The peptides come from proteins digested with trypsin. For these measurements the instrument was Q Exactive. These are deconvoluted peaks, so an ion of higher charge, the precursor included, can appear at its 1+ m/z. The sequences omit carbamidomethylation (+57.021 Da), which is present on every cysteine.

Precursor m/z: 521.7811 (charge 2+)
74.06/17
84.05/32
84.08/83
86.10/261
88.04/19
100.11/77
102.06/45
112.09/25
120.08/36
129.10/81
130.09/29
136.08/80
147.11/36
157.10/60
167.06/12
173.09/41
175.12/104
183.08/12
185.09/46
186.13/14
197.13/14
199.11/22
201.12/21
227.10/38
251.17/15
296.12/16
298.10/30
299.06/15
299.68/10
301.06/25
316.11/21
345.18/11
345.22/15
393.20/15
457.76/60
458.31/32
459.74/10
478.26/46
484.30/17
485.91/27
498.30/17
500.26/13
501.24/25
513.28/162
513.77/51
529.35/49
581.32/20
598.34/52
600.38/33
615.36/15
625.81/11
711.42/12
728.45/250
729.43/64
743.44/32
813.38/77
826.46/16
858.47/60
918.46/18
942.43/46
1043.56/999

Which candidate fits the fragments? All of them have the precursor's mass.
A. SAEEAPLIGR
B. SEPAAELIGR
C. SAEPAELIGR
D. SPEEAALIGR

D: SPEEAALIGR. Totals of matched b and y ions: 4 for A, 5 for B, 4 for C and 9 for D.

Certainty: 99%
What each peak is:
- 84.05: Imm-E-H2O
- 86.10: Imm-L/I
- 102.06: Imm-E
- 112.09: Imm-R-NH3
- 157.10: a_2
- 175.12: y_1
- 185.09: b_2
- 296.12: b_3-H2O
- 345.22: y_3
- 458.31: y_4
- 478.26: y_9++
- 529.35: y_5
- 600.38: y_6
- 711.42: y_7-H2O
- 729.43: y_7
- 858.47: y_8